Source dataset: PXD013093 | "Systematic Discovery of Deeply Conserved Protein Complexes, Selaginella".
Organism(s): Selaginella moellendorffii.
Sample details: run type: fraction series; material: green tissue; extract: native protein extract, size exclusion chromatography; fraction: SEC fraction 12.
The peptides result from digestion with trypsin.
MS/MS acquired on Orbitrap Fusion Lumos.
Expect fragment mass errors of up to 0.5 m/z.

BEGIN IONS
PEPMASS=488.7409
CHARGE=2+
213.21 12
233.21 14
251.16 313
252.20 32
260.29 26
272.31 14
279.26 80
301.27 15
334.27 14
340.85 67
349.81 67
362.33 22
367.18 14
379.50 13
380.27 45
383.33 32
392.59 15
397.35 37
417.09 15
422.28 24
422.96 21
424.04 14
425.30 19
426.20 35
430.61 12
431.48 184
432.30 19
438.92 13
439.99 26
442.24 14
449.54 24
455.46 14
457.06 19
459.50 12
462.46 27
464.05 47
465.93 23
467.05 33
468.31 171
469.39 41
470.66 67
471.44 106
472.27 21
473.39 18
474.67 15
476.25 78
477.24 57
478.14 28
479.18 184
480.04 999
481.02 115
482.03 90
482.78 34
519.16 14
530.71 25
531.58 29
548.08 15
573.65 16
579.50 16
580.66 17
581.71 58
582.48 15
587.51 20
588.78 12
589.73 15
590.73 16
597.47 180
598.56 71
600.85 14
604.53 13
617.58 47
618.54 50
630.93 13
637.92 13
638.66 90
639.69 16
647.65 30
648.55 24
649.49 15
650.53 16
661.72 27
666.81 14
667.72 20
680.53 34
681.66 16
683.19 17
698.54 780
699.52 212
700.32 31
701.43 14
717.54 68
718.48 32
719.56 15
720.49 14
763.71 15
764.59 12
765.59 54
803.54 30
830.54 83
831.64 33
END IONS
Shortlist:
- DYTEAHLK, 0.99
Formula: C43H65N11O15 | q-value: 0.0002 | Precursor neutral mass: 975.467 Da | Stretches of unproven order: none
Matched peaks: a2 at 251.16, y2 at 260.29, b2 at 279.26, b3-H2O at 362.33, b3 at 380.27, y3 at 397.35, y7++ at 431.48, y4 at 468.31, y4 13C at 469.39, precursor-H2O++ at 480.04, y5 at 597.47, y5 13C at 598.56, y6-H2O at 680.53, y6-H2O 13C at 681.66, y6 at 698.54, y6 13C at 699.52, b6 at 717.54, b6 13C at 718.48, b7 at 830.54, b7 13C at 831.64